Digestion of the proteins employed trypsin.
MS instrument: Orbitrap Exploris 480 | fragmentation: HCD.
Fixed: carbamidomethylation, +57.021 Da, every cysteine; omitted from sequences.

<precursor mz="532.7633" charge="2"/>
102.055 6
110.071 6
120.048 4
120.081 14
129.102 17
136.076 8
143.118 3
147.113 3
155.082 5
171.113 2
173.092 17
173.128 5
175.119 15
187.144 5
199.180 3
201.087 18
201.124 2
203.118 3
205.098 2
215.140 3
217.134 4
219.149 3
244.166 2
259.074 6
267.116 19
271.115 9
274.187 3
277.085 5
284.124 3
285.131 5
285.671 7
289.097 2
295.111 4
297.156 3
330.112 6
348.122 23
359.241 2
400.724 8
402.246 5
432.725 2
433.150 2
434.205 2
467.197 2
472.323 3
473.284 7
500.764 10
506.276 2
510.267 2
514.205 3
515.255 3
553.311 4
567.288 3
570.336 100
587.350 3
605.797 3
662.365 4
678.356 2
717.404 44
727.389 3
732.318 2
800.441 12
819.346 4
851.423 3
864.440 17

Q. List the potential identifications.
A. AEM(ox)FPAQVR
How sure: secure

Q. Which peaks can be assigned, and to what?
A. 102.055 -> E immonium, 120.081 -> F immonium, 173.092 -> a2, 175.119 -> y1, 201.087 -> b2, 259.074 -> int EM(ox)-H2O, 267.116 -> int M(ox)F-CO, 274.187 -> y2, 277.085 -> int EM(ox), 284.124 -> b3-CH4SO, 285.671 -> y5^2, 295.111 -> int M(ox)F, 297.156 -> int PAQ, 330.112 -> b3-H2O, 348.122 -> b3, 400.724 -> y7-CH4SO^2, 402.246 -> y3, 432.725 -> y7^2, 473.284 -> y4, 500.764 -> parent-CH4SO^2, 553.311 -> y5-NH3, 570.336 -> y5, 717.404 -> y6, 800.441 -> y7-CH4SO, 864.440 -> y7